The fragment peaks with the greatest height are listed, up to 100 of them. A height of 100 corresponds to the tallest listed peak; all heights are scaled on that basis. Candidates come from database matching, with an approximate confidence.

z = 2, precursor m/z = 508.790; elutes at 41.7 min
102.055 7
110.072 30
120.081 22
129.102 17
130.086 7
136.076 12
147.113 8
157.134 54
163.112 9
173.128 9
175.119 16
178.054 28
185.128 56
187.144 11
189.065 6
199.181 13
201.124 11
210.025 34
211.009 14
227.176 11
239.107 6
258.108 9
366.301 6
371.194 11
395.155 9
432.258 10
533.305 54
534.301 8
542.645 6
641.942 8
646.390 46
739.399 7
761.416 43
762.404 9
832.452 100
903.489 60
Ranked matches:
1. IAADITGLSR [0.99]
Modifications: none
Matched intensity: 62%
Measured neutral mass: 1015.565 Da
Order taken from the database: G7-S9
Identified fragments: y1 = 175.119 | y4 = 432.258 | y5 = 533.305 | y6 = 646.390 | y7 = 761.416 | y8 = 832.452 | y9 = 903.489 | b2 = 185.128 | b4 = 371.194 | a2 = 157.134 | int LS-CO = 173.128 | int LS = 201.124 | int AAD = 258.108

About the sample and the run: Protease: trypsin. Acquisition details: instrument Q Exactive, fragmentation HCD.